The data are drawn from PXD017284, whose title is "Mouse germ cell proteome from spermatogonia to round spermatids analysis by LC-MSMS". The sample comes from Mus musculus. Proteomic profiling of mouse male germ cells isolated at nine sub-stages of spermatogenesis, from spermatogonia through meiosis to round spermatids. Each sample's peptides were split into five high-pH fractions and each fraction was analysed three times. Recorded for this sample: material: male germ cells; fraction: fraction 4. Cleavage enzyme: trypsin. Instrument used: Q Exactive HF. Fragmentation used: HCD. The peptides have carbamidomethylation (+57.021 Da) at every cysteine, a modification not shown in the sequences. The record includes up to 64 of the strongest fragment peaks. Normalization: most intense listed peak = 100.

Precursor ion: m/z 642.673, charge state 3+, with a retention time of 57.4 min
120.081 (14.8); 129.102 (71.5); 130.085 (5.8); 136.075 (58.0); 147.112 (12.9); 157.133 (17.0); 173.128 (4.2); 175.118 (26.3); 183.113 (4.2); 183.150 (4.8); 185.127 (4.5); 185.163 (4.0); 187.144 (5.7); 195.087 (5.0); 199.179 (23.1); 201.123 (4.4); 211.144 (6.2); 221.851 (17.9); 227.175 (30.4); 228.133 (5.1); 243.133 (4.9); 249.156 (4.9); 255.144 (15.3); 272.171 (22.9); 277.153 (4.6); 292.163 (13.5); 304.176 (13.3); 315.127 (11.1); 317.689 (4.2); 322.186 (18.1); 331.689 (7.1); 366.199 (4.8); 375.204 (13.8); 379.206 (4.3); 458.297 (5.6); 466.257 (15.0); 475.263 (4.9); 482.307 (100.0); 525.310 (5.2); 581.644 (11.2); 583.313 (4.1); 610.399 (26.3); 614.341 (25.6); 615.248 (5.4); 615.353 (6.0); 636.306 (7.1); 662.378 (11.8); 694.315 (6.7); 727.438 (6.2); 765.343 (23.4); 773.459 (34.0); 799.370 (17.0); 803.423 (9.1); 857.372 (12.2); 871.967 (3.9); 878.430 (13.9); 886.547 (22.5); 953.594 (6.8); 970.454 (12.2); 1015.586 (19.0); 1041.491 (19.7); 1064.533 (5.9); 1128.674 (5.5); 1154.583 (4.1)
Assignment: SARPLHSLSVLAFDQER 0.99
Molecular formula: C84H136N26O26 | Theoretical neutral mass: 1925.0119 Da | Bond coverage: 9 of 16 | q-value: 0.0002 | Taxon: Mus musculus
Fragment assignments:
  120.081 immonium F
  175.118 y1
  331.689 b6^2
  366.199 b7-18^2
  375.204 b7^2
  466.257 b9-18^2
  475.263 b9^2
  525.310 b5
  662.378 b6
  694.315 y5
  765.343 y6
  803.423 b15-17^2
  878.430 y7
  1064.533 y9
Likely interfering peptide: ALHGEQYLELYKPLPR, 3+, precursor 643.02. Ions: b2 185.127, y2 272.171, b3 322.186, b4 379.206, y4 482.307, y5 610.399, b6 636.306, y6 773.459, b7 799.370, y7 886.547, y8 1015.586, b9 1041.491, y9 1128.674, b10 1154.583